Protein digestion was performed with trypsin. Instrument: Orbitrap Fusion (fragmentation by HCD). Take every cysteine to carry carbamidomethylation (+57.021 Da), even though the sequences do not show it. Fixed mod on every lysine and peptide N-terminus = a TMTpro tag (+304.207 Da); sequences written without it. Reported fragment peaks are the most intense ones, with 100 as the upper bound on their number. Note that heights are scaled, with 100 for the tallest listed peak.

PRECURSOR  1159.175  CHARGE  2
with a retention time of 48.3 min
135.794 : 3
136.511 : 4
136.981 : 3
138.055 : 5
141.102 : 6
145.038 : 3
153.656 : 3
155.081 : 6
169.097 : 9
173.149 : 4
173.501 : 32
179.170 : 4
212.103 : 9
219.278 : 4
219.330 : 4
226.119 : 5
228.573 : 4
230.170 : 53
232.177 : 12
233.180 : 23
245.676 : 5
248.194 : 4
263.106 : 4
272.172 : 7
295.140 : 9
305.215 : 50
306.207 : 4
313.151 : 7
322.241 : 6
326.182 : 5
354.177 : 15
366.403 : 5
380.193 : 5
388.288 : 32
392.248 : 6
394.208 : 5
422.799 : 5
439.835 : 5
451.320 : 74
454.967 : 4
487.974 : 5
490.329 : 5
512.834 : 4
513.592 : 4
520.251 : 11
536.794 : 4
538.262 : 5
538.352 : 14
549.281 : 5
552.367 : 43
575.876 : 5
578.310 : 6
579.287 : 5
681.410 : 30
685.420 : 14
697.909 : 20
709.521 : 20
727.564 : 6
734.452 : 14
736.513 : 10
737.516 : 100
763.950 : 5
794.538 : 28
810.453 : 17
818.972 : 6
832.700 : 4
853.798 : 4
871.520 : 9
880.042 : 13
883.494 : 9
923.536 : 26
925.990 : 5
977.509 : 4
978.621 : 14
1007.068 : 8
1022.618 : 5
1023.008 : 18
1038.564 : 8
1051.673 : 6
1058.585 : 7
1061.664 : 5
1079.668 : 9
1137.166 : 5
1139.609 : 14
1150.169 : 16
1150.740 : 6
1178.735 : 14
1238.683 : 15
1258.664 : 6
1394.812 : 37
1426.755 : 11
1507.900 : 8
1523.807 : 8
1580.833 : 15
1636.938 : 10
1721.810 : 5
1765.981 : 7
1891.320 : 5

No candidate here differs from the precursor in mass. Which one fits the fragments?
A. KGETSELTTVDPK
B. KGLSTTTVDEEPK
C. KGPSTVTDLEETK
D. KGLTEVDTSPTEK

(C)
The number of matched b and y ions is 5 for A, 5 for B, 23 for C and 8 for D.

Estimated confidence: confident
Fragment ions: int(GP) at 155.081; cleaved tag at 305.215; y1 at 451.320; y2 at 552.367; y3 at 681.410; b8++ at 697.909; a1 at 709.521; b1 at 737.516; b2 at 794.538; y4 at 810.453; b10++ at 818.972; b11++ at 883.494; y5 at 923.536; b4 at 978.621; y6 at 1038.564; a5 at 1051.673; b5-H2O at 1061.664; b5 at 1079.668; y7 at 1139.609; prec-H2O++ at 1150.169; a6 at 1150.740; b6 at 1178.735; y8 at 1238.683; b8 at 1394.812; y10 at 1426.755; b9 at 1507.900; y11 at 1523.807; y12 at 1580.833; b10 at 1636.938; b11 at 1765.981